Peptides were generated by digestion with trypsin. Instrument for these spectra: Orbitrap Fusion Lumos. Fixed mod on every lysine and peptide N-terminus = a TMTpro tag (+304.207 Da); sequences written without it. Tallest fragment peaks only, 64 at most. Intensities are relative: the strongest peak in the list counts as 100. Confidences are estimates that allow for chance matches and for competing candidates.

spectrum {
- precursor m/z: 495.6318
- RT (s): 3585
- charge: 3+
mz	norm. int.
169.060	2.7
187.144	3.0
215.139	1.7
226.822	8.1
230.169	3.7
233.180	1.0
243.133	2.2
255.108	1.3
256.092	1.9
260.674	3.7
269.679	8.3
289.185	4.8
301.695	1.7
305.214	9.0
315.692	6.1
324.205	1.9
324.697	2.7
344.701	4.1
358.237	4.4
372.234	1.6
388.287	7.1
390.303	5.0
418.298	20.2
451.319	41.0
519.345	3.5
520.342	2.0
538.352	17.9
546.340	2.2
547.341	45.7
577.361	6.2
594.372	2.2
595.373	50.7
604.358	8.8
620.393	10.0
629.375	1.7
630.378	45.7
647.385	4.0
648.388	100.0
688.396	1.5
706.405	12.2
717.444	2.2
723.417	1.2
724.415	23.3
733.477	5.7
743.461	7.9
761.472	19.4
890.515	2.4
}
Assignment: LETIEGSK [99%]
Molecular formula: C53[13C]14H115N11[15N]4O21; Theoretical neutral mass: 1483.8743 Da; Intensity explained: 86%; Cleavages seen: 7 of 7; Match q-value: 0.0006; Order not shown by the fragments: none
Matched peaks: 451.319 y1; 538.352 y2; 269.679 y2^2; 595.373 y3; 724.415 y4; 418.298 b1; 547.341 b2; 648.388 b3; 761.472 b4; 890.515 b5; 520.342 y2-18; 260.674 y2-18^2; 577.361 y3-18; 289.185 y3-18^2; 706.405 y4-18; 630.378 b3-18; 743.461 b4-18; 390.303 a1; 519.345 a2; 620.393 a3; 733.477 a4; 187.144 int TI-28; 215.139 int TI; 243.133 int IE; 305.214 intact tag